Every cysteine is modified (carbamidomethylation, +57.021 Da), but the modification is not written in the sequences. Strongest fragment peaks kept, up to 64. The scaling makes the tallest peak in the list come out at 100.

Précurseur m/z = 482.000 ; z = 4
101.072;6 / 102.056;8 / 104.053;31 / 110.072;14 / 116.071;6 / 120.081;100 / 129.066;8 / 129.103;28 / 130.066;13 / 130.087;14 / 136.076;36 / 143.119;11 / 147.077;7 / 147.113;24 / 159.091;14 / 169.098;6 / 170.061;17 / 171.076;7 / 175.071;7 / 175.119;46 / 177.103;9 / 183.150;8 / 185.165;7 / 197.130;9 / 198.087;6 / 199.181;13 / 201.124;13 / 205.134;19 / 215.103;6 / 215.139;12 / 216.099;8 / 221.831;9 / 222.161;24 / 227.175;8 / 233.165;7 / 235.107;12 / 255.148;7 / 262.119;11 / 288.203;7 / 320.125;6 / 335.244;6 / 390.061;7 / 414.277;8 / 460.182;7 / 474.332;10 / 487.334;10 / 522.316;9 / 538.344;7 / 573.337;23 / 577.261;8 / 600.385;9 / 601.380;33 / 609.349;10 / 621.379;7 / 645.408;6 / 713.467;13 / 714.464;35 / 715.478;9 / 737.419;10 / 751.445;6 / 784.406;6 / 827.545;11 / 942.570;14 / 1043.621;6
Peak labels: imm. M = 104.053 | imm. F = 120.081 | y1 = 175.119 | b2 = 215.103 | y7 2+ = 414.277 | y4 = 487.334 | y9 2+ = 522.316 | b5 = 577.261 | y5 = 601.380 | y11 2+ = 609.349 | y6 = 714.464 | y7 = 827.545 | y8 = 942.570 | y9 = 1043.621
Match: VDFNTMSSTDLLNALKR
Estimated confidence: 99%
Could also be: n/a
Monoisotopic mass: 1923.9724 Da
Source protein: UDP-glucuronosyltransferase 2B7 (UGT2B7, P16662)
Location: 415-431
Measured neutral mass: 1923.971 Da
Order taken from the database: V1-D2, F3-T5, A14-K16

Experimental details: Source organism: Homo sapiens. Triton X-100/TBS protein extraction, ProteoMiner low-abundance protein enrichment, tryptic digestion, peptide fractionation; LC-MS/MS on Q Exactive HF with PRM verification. Conditions of this sample: material: liver tissue; method: LC-MS/MS, Q Exactive HF. The digesting enzyme was trypsin. Ion dissociation was performed by HCD.